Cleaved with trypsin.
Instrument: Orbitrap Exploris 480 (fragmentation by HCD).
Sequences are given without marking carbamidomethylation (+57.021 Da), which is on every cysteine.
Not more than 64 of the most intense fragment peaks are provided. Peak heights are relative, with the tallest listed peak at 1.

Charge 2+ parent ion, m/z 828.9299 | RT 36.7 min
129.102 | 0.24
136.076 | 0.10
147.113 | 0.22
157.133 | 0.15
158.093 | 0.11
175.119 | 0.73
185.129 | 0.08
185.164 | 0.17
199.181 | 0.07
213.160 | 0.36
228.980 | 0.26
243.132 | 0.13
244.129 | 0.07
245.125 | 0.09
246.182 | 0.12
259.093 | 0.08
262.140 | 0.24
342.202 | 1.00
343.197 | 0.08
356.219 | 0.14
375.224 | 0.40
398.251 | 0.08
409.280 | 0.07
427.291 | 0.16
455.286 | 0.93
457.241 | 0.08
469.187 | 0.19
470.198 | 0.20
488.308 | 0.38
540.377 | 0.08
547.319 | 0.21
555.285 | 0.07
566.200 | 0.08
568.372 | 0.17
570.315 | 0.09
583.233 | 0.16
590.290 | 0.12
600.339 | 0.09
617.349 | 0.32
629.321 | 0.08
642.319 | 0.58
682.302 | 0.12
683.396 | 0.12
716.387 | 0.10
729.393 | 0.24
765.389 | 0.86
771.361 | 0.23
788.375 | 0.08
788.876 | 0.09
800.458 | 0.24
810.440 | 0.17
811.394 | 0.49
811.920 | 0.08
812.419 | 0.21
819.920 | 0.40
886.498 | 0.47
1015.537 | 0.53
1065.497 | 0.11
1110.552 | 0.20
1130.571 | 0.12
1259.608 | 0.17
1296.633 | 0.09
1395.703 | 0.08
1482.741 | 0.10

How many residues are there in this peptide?
Residue count: 15.

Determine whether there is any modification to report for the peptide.
No, none.

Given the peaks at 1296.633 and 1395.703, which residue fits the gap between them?
Observed 99.070, residue mass 99.068, matched to valine (V).

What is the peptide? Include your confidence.
ALGREDEPIESVVSR
Estimated probability: 99%

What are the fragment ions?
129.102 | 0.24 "?"
136.076 | 0.10 "?"
147.113 | 0.22 "?"
157.133 | 0.15 "a2"
158.093 | 0.11 "y1-NH3"
175.119 | 0.73 "y1"
185.129 | 0.08 "b2"
185.164 | 0.17 "?"
199.181 | 0.07 "?"
213.160 | 0.36 "?"
228.980 | 0.26 "?"
243.132 | 0.13 "?"
244.129 | 0.07 "?"
245.125 | 0.09 "y2-NH3"
246.182 | 0.12 "?"
259.093 | 0.08 "?"
262.140 | 0.24 "?"
342.202 | 1.00 "?"
343.197 | 0.08 "?"
356.219 | 0.14 "?"
375.224 | 0.40 "?"
398.251 | 0.08 "b4"
409.280 | 0.07 "?"
427.291 | 0.16 "?"
455.286 | 0.93 "?"
457.241 | 0.08 "?"
469.187 | 0.19 "?"
470.198 | 0.20 "?"
488.308 | 0.38 "?"
540.377 | 0.08 "?"
547.319 | 0.21 "y5"
555.285 | 0.07 "?"
566.200 | 0.08 "?"
568.372 | 0.17 "?"
570.315 | 0.09 "?"
583.233 | 0.16 "?"
590.290 | 0.12 "b11-H2O 2+"
600.339 | 0.09 "?"
617.349 | 0.32 "?"
629.321 | 0.08 "?"
642.319 | 0.58 "b6"
682.302 | 0.12 "?"
683.396 | 0.12 "?"
716.387 | 0.10 "?"
729.393 | 0.24 "?"
765.389 | 0.86 "?"
771.361 | 0.23 "b7"
788.375 | 0.08 "?"
788.876 | 0.09 "?"
800.458 | 0.24 "?"
810.440 | 0.17 "?"
811.394 | 0.49 "?"
811.920 | 0.08 "?"
812.419 | 0.21 "?"
819.920 | 0.40 "prec-H2O 2+"
886.498 | 0.47 "y8"
1015.537 | 0.53 "y9"
1065.497 | 0.11 "?"
1110.552 | 0.20 "b10"
1130.571 | 0.12 "y10"
1259.608 | 0.17 "y11"
1296.633 | 0.09 "b12"
1395.703 | 0.08 "b13"
1482.741 | 0.10 "b14"